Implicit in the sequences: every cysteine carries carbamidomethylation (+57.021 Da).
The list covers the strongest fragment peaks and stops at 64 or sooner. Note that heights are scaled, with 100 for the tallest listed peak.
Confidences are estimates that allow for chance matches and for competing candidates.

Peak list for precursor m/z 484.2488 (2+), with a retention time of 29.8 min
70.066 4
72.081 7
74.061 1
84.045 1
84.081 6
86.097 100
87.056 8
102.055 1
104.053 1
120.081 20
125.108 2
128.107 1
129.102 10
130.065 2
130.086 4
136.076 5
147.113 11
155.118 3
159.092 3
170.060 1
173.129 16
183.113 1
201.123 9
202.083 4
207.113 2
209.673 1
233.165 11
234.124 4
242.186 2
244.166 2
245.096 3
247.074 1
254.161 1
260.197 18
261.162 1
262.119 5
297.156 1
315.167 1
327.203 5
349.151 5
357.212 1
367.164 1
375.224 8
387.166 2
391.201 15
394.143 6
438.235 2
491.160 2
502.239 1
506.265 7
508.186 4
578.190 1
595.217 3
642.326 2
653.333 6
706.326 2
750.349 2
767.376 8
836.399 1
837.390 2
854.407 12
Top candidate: LSNFMDLK
Match confidence: very strong, 99%
Other possibilities: -
PTMs: none
Theoretical neutral mass: 966.4845 Da
Error: -1.5 ppm
Share of listed intensity explained: 76%
Cleavage: one end was not made by the enzyme
Fragment matches:
70.066 4 unknown
72.081 7 unknown
74.061 1 unknown
84.045 1 unknown
84.081 6 Imm-K-NH3
86.097 100 Imm-L/I
87.056 8 Imm-N
102.055 1 unknown
104.053 1 Imm-M
120.081 20 Imm-F
125.108 2 unknown
128.107 1 unknown
129.102 10 y1-H2O
130.065 2 unknown
130.086 4 y1-NH3
136.076 5 unknown
147.113 11 y1
155.118 3 unknown
159.092 3 unknown
170.060 1 unknown
173.129 16 a2
183.113 1 b2-H2O
201.123 9 b2
202.083 4 SN internal
207.113 2 unknown
209.673 1 unknown
233.165 11 unknown
234.124 4 NF-CO internal
242.186 2 y2-H2O
244.166 2 unknown
245.096 3 unknown
247.074 1 MD internal
254.161 1 unknown
260.197 18 y2
261.162 1 unknown
262.119 5 NF internal
297.156 1 b3-H2O
315.167 1 b3
327.203 5 unknown
349.151 5 SNF internal
357.212 1 y3-H2O
367.164 1 unknown
375.224 8 y3
387.166 2 unknown
391.201 15 unknown
394.143 6 FMD internal
438.235 2 unknown
491.160 2 unknown
502.239 1 unknown
506.265 7 y4
508.186 4 NFMD internal
578.190 1 unknown
595.217 3 unknown
642.326 2 unknown
653.333 6 y5
706.326 2 unknown
750.349 2 y6-NH3
767.376 8 y6
836.399 1 y7-H2O
837.390 2 unknown
854.407 12 y7

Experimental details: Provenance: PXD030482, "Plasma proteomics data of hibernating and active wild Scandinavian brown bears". Species of origin: Ursus arctos arctos. EDTA plasma denatured with deoxycholate, reduced, alkylated, 50K MWCO filtration, permeate trypsin digested, StageTip desalted; nanoLC (C18, 60 min gradient) Q Exactive HF, data-dependent top-20 HCD, positive mode. Experimental condition: material: blood plasma (EDTA); extract: 50K MWCO filter permeate. Protein cleavage by trypsin. These are HCD spectra acquired on Q Exactive HF.